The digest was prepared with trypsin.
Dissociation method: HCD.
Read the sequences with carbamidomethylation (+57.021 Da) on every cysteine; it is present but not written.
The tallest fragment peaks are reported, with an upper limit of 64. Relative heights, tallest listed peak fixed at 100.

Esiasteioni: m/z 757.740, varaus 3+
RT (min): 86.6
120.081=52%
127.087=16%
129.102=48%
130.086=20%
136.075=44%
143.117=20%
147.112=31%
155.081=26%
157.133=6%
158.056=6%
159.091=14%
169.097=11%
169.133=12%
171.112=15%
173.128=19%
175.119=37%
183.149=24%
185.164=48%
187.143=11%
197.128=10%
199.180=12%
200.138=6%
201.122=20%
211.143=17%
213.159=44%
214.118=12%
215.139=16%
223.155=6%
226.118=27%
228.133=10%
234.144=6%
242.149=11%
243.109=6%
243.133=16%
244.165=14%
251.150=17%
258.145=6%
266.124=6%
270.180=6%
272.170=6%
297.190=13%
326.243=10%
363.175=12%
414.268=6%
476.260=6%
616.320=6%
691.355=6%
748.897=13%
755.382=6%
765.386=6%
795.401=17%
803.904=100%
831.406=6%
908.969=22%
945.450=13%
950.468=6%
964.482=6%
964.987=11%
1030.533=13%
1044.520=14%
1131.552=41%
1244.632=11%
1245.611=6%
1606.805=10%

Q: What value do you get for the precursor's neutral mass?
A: 2270.198 Da [(m/z − 1.00728) × 3].

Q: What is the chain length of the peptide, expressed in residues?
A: It has 21 residues.

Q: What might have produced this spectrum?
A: LVLEPIPGAHISVNFSEVGHR
Certainty: 99%

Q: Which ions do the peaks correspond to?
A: 120.081 immonium F, 127.087 int(PG-28), 155.081 int(PG), 173.128 int(IS-28), 175.119 y1, 183.149 int(PI-28), 185.164 a2, 201.122 int(IS), 211.143 int(PI), 213.159 b2, 214.118 int(VN), 215.139 int(LE-28), 223.155 int(HI-28), 226.118 int(PGA), 243.133 int(LE), 251.150 int(HI), 266.124 int(GAH), 326.243 b3, 363.175 int(PGAH), 476.260 int(PGAHI), 691.355 y12(2+), 755.382 y14(2+), 803.904 y15(2+), 831.406 y7, 908.969 y17(2+), 945.450 y8, 964.482 y18-18(2+), 964.987 y18-17(2+), 1044.520 y9, 1131.552 y10, 1244.632 y11, 1606.805 y15